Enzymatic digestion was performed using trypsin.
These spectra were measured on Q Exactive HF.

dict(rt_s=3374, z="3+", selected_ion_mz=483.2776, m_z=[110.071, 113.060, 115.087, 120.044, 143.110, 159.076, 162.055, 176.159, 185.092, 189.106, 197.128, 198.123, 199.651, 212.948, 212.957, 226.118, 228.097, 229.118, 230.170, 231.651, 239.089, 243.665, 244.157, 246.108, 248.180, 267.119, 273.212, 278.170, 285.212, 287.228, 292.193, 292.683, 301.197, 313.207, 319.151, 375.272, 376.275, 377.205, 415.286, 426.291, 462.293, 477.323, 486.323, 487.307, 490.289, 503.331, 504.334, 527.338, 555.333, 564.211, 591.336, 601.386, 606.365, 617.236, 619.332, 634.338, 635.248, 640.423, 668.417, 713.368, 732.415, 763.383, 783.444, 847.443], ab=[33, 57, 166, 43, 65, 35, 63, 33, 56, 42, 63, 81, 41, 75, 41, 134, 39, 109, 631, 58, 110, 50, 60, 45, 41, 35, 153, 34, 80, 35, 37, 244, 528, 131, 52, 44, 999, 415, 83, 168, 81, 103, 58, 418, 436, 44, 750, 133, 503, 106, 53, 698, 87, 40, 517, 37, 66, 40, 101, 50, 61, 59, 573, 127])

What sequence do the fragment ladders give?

Charge 3+ and m/z 483.2776 put the neutral mass of the precursor at 1446.811 Da.

Reading from the C-terminal end, the y series starts at water plus a proton (19.018):
y1 376.275: +357.257 = K(+229.16)
y2 504.334: +128.059 = Q
y3 601.386: +97.052 = P
Remaining mass between the last y ion and MH+: 846.43 = a gap of unknown composition

The b-ion series, read from the N-terminus, with a start of 1.007 (one proton):
b1 377.205: +376.198 = M(+15.99) with the terminal +229.16
b2 490.289: +113.084 = L/I
b3 619.332: +129.043 = E
b4 732.415: +113.083 = L/I
b5 847.443: +115.028 = D
Taking water and the last b ion from MH+ leaves 582.36 = a gap of unknown composition

Matched to [TMT6plex]-M[Oxidation]LELDPQK[TMT6plex], 1446.816 Da calc. The masses do not tell L from I, so that choice is not read from the ladders.

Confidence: 0.99
Matched peaks: 376.275 y1, 504.334 y2, 601.386 y3, 230.170 intact tag, 783.444 b5-CH4SO, 301.197 y3²⁺, 619.332 b3, 555.333 b3-CH4SO, 490.289 b2, 487.307 y2-NH3, 377.205 b1, 292.683 y3-NH3²⁺, 426.291 b2-CH4SO, 226.118 PQ internal, 847.443 b5, 229.118 LD internal, 668.417 b4-CH4SO, 198.123 PQ-CO internal, 462.293 a2, 732.415 b4, 244.157 y2-NH3²⁺, 486.323 y2-H2O, 591.336 a3